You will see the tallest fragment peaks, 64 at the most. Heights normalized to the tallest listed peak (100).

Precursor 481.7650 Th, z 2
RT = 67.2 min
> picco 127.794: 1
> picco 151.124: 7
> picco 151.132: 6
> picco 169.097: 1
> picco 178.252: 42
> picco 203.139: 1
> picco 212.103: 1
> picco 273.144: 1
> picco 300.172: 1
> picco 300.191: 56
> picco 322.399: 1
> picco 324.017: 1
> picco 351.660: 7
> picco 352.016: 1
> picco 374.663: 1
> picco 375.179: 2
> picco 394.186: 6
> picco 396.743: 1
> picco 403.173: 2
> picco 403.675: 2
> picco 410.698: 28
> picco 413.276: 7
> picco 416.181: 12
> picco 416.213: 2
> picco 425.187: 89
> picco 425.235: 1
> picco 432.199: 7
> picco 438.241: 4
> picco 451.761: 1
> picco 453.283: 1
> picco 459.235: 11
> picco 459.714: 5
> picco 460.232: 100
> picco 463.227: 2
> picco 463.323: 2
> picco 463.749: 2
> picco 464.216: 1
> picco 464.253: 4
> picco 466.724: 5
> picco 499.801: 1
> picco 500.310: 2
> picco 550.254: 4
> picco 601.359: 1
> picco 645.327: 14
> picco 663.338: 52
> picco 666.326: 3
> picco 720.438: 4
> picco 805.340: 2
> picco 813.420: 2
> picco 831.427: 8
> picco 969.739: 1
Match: TLM(ox)TSLPAL (99%)
Modifications: oxidation on M3; Formula: C42H75N9O14S; Monoisotopic mass: 961.5154 Da; Matched intensity: 28%; Bonds covered: 6 of 8; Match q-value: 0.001; From protein: Neurochondrin (NCDN, Q9UBB6); Residues: 548-556; Measured neutral mass: 961.515 Da; Stretches of unproven order: T1-M3
Assignments: 203.14 -> y2; 300.19 -> y3; 413.28 -> y4; 500.31 -> y5; 601.36 -> y6; 550.25 -> b5; 663.34 -> b6; 831.43 -> b8; 645.33 -> b6-H2O; 813.42 -> b8-H2O

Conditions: The biological source of the sample is Homo sapiens. HLA class I immunopeptidome of the JY cell line was measured with synthetic tumor-associated peptides (TUMAPs) spiked in at different amounts. The design is a dilution series of the added peptides with triplicate runs per level. Sample details: strain: JY cell line. Measurement was carried out with no protease digestion. Fragmentation was done with CID.